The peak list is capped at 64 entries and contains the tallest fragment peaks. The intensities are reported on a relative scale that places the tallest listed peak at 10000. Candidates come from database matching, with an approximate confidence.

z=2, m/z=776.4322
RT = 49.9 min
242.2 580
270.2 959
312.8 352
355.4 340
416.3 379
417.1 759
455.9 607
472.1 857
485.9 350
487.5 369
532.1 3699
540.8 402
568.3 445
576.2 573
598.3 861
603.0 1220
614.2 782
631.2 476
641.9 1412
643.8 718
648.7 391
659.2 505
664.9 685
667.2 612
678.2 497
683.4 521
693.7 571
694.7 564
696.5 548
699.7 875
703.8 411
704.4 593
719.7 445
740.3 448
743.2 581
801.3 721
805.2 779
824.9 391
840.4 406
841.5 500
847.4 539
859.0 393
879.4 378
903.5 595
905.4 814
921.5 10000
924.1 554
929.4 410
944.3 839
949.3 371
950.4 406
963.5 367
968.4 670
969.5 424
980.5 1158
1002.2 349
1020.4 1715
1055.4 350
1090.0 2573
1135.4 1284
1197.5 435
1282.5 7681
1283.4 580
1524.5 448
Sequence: (cam)-LVFDVPLLNEHAK [60%]
Observed mass: 1550.850 Da
Ions assigned: y5 (598.3), y8 +PLL (921.5), y9 +V (1020.4), y10 +D (1135.4), y10^2 (568.3), y11 +F (1282.5), y11^2 (641.9), b2 +(cam)-LV (270.2), b3 +F (417.1), b4 +D (532.1), b5 +V (631.2), b7 +PL (841.5), b10 +LNE (1197.5), y8-18 (903.5), a2 (242.2), y11 isotope (1283.4)

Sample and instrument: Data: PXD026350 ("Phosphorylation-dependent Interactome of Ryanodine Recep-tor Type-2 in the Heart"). Sample: Mus musculus. The sample: material: heart ventricle lysate. Protease: trypsin. Spectra were acquired by CID fragmentation; the instrument was LTQ Orbitrap Discovery. Fragments were measured at unit resolution, so match them within 0.5 m/z.